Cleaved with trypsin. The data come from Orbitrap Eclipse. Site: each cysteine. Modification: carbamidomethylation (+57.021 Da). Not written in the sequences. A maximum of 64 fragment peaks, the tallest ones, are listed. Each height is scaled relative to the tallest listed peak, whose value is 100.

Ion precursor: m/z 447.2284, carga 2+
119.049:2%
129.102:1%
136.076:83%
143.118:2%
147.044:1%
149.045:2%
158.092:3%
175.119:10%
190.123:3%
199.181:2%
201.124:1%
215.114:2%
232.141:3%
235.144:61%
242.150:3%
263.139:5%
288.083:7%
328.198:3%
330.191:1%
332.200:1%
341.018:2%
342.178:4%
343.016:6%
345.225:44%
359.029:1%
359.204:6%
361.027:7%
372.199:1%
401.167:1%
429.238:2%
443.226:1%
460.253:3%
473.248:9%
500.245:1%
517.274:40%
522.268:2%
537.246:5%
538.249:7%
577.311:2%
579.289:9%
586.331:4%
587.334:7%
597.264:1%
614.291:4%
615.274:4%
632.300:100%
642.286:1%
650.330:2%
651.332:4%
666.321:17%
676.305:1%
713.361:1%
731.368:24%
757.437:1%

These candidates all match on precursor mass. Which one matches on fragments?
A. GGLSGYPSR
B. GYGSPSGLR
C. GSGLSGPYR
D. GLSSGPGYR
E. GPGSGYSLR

Choice A (GGLSGYPSR). Matched ions (b and y): 6 for A, 2 for B, 2 for C, 1 for D and 1 for E.

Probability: 0.99
Annotation: 136.076 = imm(Y); 158.092 = y1-NH3+; 175.119 = y1+; 201.124 = internal LS; 342.178 = y3-NH3+; 359.204 = y3+; 522.268 = y4+; 579.289 = y5+; 614.291 = b7-H2O+; 632.300 = b7+; 666.321 = y6+
Likely also present: YVDGDLGR (2+), giving 232.141 = y2+; 263.139 = b2+; 345.225 = y3+; 460.253 = y4+; 517.274 = y5+; 731.368 = y7+